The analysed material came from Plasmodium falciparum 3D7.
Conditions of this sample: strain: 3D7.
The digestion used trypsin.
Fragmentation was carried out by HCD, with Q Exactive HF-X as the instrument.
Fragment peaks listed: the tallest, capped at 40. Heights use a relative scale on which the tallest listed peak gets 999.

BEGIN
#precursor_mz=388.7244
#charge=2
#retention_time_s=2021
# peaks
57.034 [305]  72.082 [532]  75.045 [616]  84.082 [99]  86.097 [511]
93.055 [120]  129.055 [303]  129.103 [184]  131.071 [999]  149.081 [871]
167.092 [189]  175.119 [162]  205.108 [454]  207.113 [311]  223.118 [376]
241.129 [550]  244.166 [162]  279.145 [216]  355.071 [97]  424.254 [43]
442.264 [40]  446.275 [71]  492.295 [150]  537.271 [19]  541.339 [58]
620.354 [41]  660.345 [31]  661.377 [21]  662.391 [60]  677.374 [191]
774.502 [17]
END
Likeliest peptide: VGQFLGR
Confidence: tentative
Other contenders: VGQFIGR - tentative
Measured neutral mass: 775.434 Da
Fragment annotation, assuming the first:
- 175.119: y1
- 492.295: y4
- 620.354: y5
- 677.374: y6
- 660.345: y6-17
- 129.103: a2
- 72.082: imm V
- 86.097: imm L/I